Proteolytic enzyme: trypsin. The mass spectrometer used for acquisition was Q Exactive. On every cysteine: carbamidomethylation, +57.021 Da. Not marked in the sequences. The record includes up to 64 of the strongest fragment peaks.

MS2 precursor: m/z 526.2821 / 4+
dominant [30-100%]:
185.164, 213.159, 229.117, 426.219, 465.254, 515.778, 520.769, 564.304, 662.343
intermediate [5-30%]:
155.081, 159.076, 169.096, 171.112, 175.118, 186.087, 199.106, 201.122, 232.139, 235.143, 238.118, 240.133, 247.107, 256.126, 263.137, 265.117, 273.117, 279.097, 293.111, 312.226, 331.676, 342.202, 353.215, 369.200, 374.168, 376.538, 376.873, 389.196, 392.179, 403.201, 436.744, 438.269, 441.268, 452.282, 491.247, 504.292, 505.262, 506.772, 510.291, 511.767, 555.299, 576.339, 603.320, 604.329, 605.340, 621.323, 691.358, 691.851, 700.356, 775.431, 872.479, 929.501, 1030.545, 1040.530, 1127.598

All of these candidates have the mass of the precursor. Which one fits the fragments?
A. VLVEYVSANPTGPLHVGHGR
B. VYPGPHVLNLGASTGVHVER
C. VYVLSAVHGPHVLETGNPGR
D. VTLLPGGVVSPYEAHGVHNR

A, which is VLVEYVSANPTGPLHVGHGR. Matches among the b and y ions: 22 for A, 2 for B, 3 for C and 3 for D.

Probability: 99%
Explained peaks:
* 175.12 = y1
* 232.14 = y2
* 369.20 = y3
* 426.22 = y4
* 662.34 = y6
* 331.68 = y6^2+
* 775.43 = y7
* 872.48 = y8
* 436.74 = y8^2+
* 929.50 = y9
* 465.25 = y9^2+
* 1030.55 = y10
* 515.78 = y10^2+
* 1127.60 = y11
* 564.30 = y11^2+
* 376.54 = y11^3+
* 621.32 = y12^2+
* 700.36 = y14^2+
* 213.16 = b2
* 312.23 = b3
* 441.27 = b4
* 604.33 = b5
* 506.77 = y10-H2O^2+
* 555.30 = y11-H2O^2+
* 691.36 = y14-H2O^2+
* 691.85 = y14-NH3^2+
* 185.16 = a2
* 576.34 = a5
* 155.08 = GP internal
* 159.08 = SA internal
* 171.11 = PT-CO internal
* 186.09 = AN internal
* 199.11 = PT internal
* 201.12 = VE-CO internal
* 229.12 = VE internal
* 235.14 = YV-CO internal
* 238.12 = PTG-H2O internal
* 256.13 = PTG internal
* 263.14 = YV internal
* 265.12 = EY-CO internal
* 273.12 = SAN internal
* 293.11 = EY internal
* 342.20 = LVE internal
* 374.17 = VEY-H2O internal
* 392.18 = VEY internal
* 491.25 = VEYV internal
* 504.29 = PLHVG internal
* 505.26 = LVEY internal
* 603.32 = PTGPLH internal
* 376.87 = y11^3+ isotope